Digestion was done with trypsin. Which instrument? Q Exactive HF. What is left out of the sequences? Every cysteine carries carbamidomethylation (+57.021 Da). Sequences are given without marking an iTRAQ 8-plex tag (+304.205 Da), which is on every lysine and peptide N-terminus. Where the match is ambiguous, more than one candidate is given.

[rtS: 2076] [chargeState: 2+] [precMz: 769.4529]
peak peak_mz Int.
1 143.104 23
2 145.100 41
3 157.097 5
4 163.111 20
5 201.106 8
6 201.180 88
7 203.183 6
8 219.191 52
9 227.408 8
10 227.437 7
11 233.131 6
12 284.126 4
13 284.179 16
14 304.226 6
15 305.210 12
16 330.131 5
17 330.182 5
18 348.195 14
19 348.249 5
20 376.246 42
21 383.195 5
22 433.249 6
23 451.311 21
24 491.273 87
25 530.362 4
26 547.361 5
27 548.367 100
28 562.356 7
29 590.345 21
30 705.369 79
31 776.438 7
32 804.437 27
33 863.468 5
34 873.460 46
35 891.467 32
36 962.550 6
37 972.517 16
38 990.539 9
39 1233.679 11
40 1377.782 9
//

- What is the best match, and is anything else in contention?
  GDLDVSVPK
Estimated probability: 99%

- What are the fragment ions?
  tag ion (305.210), y1 (451.311), y2 (548.367), a3 (562.356), b3 (590.345), b4 (705.369), a5 (776.438), b5 (804.437), a6 (863.468), b6-H2O (873.460), b6 (891.467), b7-H2O (972.517), b7 (990.539)

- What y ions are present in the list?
  y1 and y2.

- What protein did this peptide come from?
  AHNAK nucleoprotein (AHNAK, A0A452EQJ4), residues 1923 to 1931.

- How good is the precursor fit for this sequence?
  Expected m/z 769.4559; deviation -3.9 ppm.

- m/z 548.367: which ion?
  m/z 548.367 = y2; the last 2 residues (PK), charge 1+.